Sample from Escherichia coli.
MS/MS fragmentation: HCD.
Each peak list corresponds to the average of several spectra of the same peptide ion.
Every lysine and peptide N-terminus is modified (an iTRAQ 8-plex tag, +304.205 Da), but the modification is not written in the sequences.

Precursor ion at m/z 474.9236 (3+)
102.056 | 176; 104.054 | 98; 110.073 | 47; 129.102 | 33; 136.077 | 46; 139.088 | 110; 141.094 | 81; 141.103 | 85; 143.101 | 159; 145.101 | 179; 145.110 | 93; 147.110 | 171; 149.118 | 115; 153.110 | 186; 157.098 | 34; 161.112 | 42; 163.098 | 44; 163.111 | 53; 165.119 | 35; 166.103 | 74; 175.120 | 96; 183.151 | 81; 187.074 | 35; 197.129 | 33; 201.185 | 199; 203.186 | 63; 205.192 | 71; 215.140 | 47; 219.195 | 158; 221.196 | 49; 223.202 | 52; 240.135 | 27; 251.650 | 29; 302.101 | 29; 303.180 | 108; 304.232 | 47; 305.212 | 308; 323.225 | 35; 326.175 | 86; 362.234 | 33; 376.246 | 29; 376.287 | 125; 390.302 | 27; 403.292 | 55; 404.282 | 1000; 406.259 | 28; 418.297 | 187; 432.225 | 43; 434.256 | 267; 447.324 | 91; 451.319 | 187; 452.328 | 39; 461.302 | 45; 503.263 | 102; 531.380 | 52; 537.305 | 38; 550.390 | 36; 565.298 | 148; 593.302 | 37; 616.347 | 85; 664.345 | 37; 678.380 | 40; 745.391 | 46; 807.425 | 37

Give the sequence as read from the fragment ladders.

Since the precursor at m/z 474.9236 has charge 3+, its neutral mass is 1421.749 Da.

y series (read from the C-terminus; start 19.018, water plus a proton):
y1 175.120: +156.102 = R
y2 303.180: +128.060 = Q
y3 432.225: +129.045 = E
y4 503.263: +71.038 = A
y5 616.347: +113.084 = L/I
y6 745.391: +129.044 = E
Mass difference, last y ion to MH+: 677.37 = an open gap

With a proton (1.007) as the starting point, the b ladder from the N-terminus reads:
b1 434.256: +433.249 = E with the terminal +304.21
b2 565.298: +131.042 = M
b3 678.380: +113.082 = L/I
b4 807.425: +129.045 = E

matched_peptide = EMLELAEQR; calculated_mass = 1421.749 Da. These steps cannot tell L from I.

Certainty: 99%
Assigned peaks:
ion	m/z
y1	175.12
y2	303.18
y3	432.23
y4	503.26
y5	616.35
y6	745.39
b1	434.26
b2	565.30
b3	678.38
b4	807.43
a1	406.26
a2	537.31
imm. E	102.06
imm. M	104.05
cleaved tag	305.21